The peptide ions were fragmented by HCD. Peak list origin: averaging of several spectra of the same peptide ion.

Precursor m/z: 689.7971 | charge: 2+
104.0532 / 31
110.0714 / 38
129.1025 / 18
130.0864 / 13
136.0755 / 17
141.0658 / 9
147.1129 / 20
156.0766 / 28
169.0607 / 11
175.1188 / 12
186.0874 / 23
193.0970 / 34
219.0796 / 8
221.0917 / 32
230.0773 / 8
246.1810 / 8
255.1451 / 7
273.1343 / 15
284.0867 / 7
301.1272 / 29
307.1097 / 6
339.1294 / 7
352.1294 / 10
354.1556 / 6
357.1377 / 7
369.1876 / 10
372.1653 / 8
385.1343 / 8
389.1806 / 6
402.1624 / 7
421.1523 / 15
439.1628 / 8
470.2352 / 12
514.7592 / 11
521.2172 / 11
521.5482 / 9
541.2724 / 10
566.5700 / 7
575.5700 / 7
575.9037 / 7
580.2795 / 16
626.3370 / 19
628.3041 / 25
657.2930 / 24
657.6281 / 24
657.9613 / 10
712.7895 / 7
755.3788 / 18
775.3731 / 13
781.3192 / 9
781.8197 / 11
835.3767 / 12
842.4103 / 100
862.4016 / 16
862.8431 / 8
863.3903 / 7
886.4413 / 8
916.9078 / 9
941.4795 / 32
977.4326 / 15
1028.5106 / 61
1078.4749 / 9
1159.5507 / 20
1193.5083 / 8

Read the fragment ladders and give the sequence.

Precursor (2+) at m/z 689.7971: neutral mass 1377.580 Da.

From the C-terminus, the y series, with water plus one proton (19.018) as its origin:
y1 156.0766: +137.0588 = H
y2 255.1451: +99.0685 = V
y3 369.1876: +114.0425 = N
y4 470.2352: +101.0476 = T
y5 541.2724: +71.0372 = A
y6 628.3041: +87.0317 = S
y7 775.3731: +147.0690 = F
y8 862.4016: +87.0285 = S
y9 977.4326: +115.0310 = D
y10 1078.4749: +101.0423 = T
y11 1193.5083: +115.0334 = D
Subtracting the last y ion from MH+: 185.08 = maybe A + N, or G + Q; order not shown

b series, N-terminal end first, starting from the mass of a proton (1.007):
b2 186.0874: +185.0801 = maybe A + N, or G + Q; order not shown
b4 402.1624: +216.0750 = maybe C + L/I, or D + T, or E + S; order not shown

Combined: (185.0801 Da)DTDSFSATNVH. These steps give only the mass of each gap.

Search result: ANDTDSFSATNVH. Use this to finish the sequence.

- AN: calculated 185.080, observed 185.0801
Whole peptide: calculated 1377.580 Da, measured 1377.580.

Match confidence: very strong
Annotation: 110.07 H immonium, 156.08 y1+, 628.30 y6+, 186.09 b2+, 862.40 y8+, 977.43 y9+, 775.37 y7+, 470.24 y4+, 169.06 b2-NH3+, 369.19 y3+, 541.27 y5+, 1078.47 y10+, 385.13 b4-NH3+, 1193.51 y11+, 863.39 y8+ 13C, 255.15 y2+, 402.16 b4+, 284.09 b3-NH3+